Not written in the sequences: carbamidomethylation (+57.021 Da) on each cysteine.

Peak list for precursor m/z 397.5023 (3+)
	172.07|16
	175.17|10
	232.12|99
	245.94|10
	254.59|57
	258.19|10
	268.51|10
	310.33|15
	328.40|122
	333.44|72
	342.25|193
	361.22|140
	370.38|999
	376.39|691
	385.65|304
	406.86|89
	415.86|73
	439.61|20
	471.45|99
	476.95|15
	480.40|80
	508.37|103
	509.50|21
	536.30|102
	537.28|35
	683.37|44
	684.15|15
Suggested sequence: RTYDM(ox)M(ox)EGR (0.99)
Mods: oxidation on M5 and oxidation on M6
Error: -0.4 ppm
Backbone bonds with an ion: 7 of 8
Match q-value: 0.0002
Species: Homo sapiens
Fragment assignments: y1 at 175.17, y2 at 232.12, y3 at 361.22, y4 at 508.37, y4^2 at 254.59, y5^2 at 328.40, y6^2 at 385.65, b2 at 258.19, b4 at 536.30, b5 at 683.37, b5^2 at 342.25, b6^2 at 415.86, b7^2 at 480.40, b6-H2O^2 at 406.86, b7-H2O^2 at 471.45, y4 M+1 at 509.50, b4 M+1 at 537.28

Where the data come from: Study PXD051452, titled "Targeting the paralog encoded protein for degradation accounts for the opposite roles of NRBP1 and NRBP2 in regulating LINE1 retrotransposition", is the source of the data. Taxonomy: Homo sapiens. Sample details: strain: MCF-7; material: cells; extract: immunoprecipitate, in-gel trypsin digest. The protease used was trypsin. The fragment scans are low resolution (about ±0.5 m/z).